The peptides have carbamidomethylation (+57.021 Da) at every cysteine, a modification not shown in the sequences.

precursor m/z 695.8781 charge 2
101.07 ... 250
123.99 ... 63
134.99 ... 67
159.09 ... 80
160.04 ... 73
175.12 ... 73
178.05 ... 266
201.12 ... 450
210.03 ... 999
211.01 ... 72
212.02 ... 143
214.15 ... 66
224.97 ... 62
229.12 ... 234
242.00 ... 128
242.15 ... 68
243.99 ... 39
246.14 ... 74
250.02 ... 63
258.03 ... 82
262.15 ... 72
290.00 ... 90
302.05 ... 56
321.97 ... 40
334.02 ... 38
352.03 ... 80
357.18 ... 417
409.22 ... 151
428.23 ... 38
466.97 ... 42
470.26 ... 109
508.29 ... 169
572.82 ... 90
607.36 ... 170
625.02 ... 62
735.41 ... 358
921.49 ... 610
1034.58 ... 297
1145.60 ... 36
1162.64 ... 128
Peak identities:
* 921.49 = y7
* 201.12 = a2
* 357.18 = b3
* 735.41 = y6
* 1034.58 = y8
* 101.07 = Q immonium
* 229.12 = b2
* 607.36 = y5
* 508.29 = y4
* 409.22 = y3
* 1162.64 = y9
* 470.26 = b4
* 572.82 = y9-H2O²⁺
* 159.09 = W immonium
* 175.12 = y1
* 262.15 = y2
* 242.15 = int IQ
* 214.15 = int IQ-CO
* 428.23 = int QLW
Likeliest peptide: DIQLWQVVFSR (prob. 0.99)
Theoretical neutral mass: 1389.7405 Da; Precursor error: +0.8 ppm; Share of listed intensity explained: 60%; Backbone bonds with an ion: 9 of 10; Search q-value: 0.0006; Protein: Cyclopropane-fatty-acyl-phospholipid synthase (cfa, P0A9H7); Residues: 362-372

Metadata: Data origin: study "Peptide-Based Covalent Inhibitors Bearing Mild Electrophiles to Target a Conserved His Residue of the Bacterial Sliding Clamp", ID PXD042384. Species sampled: Escherichia coli. The protease here was trypsin. The measurements were made on Q Exactive.